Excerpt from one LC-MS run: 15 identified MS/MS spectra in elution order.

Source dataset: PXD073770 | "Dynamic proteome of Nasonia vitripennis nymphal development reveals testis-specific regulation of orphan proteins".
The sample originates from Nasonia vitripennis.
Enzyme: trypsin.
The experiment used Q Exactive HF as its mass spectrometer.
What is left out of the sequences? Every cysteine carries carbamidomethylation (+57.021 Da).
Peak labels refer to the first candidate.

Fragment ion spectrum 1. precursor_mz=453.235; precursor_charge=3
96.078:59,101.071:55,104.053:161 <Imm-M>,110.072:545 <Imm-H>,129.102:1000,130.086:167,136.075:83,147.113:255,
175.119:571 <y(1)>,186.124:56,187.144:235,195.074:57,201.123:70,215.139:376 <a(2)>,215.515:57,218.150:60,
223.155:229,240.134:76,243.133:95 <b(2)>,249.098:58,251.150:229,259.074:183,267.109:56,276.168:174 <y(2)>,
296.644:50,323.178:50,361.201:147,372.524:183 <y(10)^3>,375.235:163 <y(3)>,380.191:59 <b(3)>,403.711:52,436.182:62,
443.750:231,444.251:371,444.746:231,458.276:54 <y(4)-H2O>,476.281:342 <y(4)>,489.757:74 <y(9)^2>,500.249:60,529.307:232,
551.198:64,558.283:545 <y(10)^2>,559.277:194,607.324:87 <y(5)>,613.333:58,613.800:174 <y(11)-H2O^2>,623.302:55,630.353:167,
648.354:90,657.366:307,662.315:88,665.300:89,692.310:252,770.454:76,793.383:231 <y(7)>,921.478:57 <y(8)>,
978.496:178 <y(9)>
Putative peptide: IEHGKGEMTVTR, probability 99%

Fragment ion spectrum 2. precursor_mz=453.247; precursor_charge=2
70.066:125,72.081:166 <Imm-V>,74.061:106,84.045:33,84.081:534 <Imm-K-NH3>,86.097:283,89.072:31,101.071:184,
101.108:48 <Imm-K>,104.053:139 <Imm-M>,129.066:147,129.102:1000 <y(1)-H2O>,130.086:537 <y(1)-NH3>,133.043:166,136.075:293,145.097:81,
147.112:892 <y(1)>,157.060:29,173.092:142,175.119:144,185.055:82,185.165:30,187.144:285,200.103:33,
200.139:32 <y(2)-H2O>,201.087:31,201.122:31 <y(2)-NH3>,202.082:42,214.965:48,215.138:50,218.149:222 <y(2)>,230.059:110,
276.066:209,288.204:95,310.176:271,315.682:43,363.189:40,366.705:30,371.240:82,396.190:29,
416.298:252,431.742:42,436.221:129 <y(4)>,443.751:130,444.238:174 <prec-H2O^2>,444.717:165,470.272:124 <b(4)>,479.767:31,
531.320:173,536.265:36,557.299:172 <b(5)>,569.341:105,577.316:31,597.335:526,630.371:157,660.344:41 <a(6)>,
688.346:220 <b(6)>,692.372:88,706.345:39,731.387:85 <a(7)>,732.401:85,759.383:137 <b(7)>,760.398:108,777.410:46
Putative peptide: VRVDSMAK, probability 90%

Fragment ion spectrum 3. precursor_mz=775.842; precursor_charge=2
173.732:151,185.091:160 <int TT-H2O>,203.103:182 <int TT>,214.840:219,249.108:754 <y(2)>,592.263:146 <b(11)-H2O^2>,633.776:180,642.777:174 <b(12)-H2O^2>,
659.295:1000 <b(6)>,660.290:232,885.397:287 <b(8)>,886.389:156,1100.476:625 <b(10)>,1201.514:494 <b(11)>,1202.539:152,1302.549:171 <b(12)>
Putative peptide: VRDGACPESQTTTE, probability 90%

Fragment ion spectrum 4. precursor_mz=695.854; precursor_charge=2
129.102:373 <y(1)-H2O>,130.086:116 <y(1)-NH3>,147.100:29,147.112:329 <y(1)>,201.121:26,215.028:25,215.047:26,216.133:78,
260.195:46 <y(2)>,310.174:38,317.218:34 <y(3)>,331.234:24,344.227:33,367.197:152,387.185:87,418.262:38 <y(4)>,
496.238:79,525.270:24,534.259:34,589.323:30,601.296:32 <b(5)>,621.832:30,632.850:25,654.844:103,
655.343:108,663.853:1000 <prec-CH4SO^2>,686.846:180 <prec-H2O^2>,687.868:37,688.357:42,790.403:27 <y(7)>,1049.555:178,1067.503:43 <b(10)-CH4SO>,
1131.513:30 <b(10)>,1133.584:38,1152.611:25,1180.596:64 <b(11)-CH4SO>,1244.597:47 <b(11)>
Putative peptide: ESVREPM(ox)QTGIK, probability 90%

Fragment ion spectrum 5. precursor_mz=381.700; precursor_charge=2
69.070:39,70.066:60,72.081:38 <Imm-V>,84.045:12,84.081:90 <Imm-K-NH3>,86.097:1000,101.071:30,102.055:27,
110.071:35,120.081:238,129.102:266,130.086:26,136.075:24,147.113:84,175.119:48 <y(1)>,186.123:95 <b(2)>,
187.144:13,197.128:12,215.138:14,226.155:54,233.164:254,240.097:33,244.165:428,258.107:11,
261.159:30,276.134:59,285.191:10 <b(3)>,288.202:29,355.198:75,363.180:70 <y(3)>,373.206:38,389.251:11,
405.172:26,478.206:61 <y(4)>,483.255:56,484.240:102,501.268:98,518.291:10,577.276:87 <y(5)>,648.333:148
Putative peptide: GKVDGMR, probability 90%

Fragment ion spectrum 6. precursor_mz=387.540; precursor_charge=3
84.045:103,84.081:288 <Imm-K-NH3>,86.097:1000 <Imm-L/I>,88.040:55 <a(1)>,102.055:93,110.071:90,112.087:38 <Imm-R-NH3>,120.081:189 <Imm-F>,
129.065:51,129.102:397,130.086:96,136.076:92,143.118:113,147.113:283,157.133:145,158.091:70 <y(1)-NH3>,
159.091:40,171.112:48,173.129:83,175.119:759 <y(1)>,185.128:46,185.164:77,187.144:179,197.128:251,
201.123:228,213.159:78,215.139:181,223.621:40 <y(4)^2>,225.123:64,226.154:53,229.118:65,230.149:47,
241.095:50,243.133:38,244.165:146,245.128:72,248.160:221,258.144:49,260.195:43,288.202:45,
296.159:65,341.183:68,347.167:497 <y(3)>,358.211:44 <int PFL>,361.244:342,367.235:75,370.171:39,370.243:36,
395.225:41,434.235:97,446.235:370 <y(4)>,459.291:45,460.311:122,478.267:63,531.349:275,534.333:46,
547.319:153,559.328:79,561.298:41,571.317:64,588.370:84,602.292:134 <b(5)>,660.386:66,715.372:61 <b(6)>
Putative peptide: DNKPFLVGDR, probability 90%

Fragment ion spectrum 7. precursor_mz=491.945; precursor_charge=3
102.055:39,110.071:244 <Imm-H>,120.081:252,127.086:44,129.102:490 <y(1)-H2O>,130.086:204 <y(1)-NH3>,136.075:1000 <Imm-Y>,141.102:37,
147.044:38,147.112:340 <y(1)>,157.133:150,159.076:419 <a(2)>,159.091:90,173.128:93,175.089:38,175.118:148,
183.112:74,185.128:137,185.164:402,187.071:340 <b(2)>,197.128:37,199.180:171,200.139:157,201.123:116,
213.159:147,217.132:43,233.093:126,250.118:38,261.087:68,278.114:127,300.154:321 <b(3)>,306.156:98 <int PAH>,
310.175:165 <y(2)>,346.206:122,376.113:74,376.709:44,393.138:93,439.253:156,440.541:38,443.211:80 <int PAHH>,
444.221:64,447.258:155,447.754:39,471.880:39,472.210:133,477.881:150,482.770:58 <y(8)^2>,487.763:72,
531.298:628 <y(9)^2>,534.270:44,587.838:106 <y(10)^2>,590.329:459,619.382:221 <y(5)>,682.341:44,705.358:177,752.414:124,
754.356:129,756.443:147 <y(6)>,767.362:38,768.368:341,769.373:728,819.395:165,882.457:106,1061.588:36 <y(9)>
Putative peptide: DALIPAHHPVIYK, probability 99%
Apparently also in the isolation window: YNDPFAQK (2+, m/z 491.73): 278.114 (b(2)), 346.206 (y(3)), 393.138 (b(3)), 590.329 (y(5)), 705.358 (y(6)), 819.395 (y(7))

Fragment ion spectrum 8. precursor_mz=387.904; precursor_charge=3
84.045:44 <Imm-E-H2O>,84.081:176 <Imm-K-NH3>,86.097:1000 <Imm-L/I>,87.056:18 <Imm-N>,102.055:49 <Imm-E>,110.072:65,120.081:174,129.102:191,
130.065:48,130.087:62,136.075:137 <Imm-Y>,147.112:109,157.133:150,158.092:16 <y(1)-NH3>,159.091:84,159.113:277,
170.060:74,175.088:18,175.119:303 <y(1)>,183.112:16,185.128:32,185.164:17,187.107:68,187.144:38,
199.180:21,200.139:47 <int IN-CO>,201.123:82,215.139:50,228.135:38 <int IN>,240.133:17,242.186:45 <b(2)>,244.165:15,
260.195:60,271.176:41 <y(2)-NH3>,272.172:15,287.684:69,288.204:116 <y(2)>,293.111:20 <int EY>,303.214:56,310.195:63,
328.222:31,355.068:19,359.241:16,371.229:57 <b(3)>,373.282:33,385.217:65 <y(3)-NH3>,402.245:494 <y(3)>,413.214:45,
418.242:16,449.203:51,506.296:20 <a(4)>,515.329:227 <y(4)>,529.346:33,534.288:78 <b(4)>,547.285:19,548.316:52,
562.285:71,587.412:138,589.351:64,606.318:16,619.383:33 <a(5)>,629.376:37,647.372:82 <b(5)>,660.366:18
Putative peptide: IKEYLINIR, probability 99%

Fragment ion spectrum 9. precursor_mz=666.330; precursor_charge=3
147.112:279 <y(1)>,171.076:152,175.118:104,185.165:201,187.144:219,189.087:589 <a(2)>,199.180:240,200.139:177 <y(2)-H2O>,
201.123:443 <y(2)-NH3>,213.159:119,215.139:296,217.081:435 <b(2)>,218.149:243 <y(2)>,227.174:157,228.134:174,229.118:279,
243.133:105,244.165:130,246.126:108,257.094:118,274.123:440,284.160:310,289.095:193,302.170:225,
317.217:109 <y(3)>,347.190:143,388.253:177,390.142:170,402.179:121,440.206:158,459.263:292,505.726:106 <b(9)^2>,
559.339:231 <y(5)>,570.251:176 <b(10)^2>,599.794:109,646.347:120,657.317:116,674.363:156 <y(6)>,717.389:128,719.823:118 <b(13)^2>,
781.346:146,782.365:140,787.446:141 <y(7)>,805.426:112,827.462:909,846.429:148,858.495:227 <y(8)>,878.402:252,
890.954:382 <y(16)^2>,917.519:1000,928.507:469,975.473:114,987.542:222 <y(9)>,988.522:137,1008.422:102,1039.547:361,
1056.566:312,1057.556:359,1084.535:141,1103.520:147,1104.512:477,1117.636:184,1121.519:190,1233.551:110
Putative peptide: SEGDQDKLHEAIDLEVAK, probability 99%
Apparently also in the isolation window: ICQTPNLDGLAK (2+, m/z 665.35): 274.123 (b(2)), 388.253 (y(4)), 402.179 (b(3)), 827.462 (y(8)), 928.507 (y(9)), 1056.566 (y(10))

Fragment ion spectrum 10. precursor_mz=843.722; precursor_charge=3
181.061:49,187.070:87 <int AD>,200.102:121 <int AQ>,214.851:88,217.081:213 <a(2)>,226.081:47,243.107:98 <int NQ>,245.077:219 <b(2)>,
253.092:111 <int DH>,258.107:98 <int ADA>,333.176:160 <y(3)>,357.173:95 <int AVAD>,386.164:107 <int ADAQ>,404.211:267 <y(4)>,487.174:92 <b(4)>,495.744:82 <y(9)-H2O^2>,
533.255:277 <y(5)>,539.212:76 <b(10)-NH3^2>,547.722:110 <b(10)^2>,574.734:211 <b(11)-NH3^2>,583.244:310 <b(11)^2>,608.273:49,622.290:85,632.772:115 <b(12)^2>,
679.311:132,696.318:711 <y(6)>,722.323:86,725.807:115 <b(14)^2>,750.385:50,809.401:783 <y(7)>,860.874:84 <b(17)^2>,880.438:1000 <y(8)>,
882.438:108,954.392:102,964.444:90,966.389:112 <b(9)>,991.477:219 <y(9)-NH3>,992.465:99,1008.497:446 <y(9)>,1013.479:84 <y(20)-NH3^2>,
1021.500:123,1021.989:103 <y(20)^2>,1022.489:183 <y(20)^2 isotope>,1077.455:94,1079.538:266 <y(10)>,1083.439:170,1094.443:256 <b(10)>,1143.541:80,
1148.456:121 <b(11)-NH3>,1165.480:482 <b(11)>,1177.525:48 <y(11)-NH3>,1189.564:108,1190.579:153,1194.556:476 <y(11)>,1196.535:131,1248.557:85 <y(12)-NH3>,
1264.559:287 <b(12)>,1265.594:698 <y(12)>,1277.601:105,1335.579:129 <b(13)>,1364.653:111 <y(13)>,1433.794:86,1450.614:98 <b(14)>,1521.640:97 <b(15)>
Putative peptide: DENQGVDHAQAVADAQALYEAGEK, probability 99%

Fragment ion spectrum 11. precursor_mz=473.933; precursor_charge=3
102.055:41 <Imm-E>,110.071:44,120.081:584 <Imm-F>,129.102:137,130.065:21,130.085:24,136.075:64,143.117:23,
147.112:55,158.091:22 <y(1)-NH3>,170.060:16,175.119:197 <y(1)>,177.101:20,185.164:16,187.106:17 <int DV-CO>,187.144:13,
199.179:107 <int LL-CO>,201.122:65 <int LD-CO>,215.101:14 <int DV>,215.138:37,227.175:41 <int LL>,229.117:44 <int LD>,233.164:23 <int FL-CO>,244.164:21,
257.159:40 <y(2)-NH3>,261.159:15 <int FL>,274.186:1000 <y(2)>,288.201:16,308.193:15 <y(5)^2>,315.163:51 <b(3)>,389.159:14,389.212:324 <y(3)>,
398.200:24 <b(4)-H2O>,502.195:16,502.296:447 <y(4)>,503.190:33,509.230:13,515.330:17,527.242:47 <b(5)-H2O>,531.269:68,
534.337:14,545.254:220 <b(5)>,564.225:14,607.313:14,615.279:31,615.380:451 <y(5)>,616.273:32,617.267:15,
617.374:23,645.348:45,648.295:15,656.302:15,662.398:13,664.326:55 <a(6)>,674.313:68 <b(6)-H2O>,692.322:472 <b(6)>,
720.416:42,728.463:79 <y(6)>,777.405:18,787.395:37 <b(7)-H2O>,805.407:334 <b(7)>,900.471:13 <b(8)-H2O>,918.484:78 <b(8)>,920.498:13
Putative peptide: KGETEFLLLDVR, probability 99%

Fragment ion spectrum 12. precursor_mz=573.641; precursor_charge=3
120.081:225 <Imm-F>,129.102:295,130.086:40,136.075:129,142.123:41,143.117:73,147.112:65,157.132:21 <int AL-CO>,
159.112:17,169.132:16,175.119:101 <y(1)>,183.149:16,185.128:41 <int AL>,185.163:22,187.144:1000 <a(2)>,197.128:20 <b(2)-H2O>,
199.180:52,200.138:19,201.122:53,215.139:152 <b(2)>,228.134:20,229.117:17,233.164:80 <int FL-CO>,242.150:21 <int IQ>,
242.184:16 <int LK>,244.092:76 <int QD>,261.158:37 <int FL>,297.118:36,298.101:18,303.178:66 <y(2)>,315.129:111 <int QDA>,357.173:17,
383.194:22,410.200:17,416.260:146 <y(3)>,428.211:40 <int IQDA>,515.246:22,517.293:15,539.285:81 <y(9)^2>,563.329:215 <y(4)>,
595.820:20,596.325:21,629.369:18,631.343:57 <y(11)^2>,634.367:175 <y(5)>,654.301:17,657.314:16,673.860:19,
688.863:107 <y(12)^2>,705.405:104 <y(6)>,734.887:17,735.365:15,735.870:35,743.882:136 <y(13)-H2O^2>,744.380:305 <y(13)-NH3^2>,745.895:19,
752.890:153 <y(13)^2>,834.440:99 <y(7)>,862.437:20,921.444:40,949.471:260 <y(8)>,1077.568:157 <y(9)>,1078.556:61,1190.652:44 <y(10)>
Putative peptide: TIQDALKDEAAFLQR, probability 99%

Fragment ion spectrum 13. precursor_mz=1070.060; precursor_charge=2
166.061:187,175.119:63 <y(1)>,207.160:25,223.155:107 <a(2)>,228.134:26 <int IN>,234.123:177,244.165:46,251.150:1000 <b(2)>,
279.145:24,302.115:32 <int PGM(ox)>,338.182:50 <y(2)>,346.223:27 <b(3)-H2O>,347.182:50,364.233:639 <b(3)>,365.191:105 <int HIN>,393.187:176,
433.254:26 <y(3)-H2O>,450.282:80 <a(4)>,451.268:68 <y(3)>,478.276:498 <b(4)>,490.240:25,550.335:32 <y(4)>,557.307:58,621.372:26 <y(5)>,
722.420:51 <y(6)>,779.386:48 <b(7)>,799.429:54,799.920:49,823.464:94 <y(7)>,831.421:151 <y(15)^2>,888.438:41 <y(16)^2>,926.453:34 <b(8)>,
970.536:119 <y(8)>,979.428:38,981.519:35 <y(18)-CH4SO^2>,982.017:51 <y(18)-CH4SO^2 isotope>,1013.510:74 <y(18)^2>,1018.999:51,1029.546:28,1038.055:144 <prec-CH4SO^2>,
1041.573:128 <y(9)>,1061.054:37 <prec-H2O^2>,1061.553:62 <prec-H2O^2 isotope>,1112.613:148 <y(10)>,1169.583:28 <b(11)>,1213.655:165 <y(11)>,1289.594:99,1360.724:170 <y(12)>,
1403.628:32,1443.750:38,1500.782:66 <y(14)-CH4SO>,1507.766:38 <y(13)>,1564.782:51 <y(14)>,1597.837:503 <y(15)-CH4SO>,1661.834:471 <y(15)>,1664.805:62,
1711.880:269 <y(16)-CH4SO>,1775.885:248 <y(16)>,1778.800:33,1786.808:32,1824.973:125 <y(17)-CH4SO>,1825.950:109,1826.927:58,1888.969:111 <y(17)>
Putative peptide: IHINPGM(ox)FTAAFTTAVIYR, probability 99%

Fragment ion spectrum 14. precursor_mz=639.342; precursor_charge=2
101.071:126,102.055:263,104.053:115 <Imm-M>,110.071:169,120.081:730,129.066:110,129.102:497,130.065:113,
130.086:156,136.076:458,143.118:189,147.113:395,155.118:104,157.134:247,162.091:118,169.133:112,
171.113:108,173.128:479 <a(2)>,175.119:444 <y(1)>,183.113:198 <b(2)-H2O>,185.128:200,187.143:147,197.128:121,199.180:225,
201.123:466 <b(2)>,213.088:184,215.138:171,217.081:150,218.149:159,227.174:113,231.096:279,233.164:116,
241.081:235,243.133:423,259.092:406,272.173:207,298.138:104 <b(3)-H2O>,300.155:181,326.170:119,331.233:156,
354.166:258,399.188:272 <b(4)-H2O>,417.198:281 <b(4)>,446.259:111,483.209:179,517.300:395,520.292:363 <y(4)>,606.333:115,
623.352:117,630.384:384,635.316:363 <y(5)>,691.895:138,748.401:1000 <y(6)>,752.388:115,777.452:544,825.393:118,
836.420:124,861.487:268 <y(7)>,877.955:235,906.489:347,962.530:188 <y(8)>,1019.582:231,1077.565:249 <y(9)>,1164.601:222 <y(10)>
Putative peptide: LSDTIIDTLMR, probability 99%

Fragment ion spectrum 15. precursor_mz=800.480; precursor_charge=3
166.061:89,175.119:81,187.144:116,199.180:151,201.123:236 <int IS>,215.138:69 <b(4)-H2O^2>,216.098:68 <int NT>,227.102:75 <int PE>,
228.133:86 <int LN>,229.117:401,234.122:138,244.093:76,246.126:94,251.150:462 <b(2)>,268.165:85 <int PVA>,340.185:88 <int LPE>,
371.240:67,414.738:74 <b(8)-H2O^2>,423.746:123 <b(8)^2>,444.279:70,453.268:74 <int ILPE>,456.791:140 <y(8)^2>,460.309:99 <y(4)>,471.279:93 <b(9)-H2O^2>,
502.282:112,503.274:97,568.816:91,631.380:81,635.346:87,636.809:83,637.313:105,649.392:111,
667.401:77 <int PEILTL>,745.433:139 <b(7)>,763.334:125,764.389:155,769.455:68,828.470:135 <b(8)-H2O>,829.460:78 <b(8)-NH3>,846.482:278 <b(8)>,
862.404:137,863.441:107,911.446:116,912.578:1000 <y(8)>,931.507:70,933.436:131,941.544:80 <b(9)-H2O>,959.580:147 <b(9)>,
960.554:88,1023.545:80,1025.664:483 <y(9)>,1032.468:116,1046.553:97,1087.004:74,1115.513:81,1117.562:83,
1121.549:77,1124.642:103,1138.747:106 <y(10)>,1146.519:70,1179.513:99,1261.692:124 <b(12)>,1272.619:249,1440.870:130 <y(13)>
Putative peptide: LHPVALNTISTNILPEILTLVK, probability 90%